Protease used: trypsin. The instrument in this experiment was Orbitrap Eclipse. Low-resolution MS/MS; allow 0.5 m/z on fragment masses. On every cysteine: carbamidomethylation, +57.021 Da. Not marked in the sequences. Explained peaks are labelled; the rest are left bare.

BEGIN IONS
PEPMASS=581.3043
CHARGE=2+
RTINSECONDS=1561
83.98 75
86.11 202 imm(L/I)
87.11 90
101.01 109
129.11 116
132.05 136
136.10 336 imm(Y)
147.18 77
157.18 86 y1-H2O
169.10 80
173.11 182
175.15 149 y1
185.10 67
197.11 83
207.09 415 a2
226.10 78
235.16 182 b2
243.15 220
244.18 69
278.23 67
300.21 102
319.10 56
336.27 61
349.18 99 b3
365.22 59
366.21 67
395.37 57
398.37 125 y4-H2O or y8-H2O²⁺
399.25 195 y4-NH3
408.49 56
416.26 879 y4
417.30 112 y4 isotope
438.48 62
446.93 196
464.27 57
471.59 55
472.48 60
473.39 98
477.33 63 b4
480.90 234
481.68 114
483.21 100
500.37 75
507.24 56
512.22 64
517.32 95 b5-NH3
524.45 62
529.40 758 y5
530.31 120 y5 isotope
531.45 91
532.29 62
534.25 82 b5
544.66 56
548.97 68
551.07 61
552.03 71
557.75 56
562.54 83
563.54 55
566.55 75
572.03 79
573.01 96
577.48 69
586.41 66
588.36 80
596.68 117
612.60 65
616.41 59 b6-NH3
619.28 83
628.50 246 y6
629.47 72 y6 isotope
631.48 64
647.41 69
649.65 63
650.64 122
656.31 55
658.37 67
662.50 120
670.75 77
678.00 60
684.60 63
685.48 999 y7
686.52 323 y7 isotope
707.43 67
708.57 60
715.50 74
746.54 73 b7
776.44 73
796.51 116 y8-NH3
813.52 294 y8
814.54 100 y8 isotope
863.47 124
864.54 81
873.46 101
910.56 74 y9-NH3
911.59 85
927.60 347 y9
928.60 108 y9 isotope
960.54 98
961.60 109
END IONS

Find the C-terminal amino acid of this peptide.
Arginine (R).

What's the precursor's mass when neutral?
It is 1160.594 Da, since (m/z − 1.00728) × 2 gives that value.

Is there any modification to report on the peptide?
None to report.

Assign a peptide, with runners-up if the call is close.
AYNQGVLPSGR
Certainty: 0.99
Runners-up: none close

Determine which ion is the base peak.
The ion y7 gives the peak at m/z 685.48; it corresponds to the last 7 residues (GVLPSGR), charge 1+.

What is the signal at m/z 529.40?
The identity of the m/z 529.40 peak is y5: the last 5 residues (LPSGR), charge 1+.

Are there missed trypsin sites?
Missed cleavages: none.

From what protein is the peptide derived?
Uncharacterized protein (TGME49_278450, S8EWC4), residues 298 to 308.